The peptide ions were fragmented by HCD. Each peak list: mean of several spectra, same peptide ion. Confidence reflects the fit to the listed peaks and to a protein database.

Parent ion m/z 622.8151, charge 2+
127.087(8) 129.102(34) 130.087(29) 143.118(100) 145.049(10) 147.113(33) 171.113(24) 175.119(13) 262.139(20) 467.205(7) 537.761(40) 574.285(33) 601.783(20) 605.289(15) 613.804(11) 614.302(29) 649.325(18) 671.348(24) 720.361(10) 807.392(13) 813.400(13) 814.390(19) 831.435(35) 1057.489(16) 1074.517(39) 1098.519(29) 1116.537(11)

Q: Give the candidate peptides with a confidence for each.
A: GLNETRPSQDK
Match confidence: almost certain, 99%
Not ruled out: none close

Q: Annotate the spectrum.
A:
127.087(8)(?) 129.102(34)(y(1)-H2O) 130.087(29)(y(1)-NH3) 143.118(100)(a(2)) 145.049(10)(?) 147.113(33)(y(1)) 171.113(24)(b(2)) 175.119(13)(?) 262.139(20)(y(2)) 467.205(7)(?) 537.761(40)(y(9)^2+) 574.285(33)(y(5)) 601.783(20)(?) 605.289(15)(?) 613.804(11)(?) 614.302(29)(precursor-NH3^2+) 649.325(18)(?) 671.348(24)(b(6)) 720.361(10)(?) 807.392(13)(?) 813.400(13)(?) 814.390(19)(?) 831.435(35)(y(7)) 1057.489(16)(y(9)-NH3) 1074.517(39)(y(9)) 1098.519(29)(b(10)) 1116.537(11)(?)

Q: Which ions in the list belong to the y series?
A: y1, y2, y5, y7 and y9.

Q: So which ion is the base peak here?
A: m/z 143.118 = a(2); the first 2 residues (GL), charge 1+, minus CO.

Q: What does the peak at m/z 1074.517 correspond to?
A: At m/z 1074.517: y(9), corresponding to the last 9 residues (NETRPSQDK), charge 1+.

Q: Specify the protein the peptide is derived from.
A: Right origin-binding protein (rob, P0ACI0), residues 180 to 190.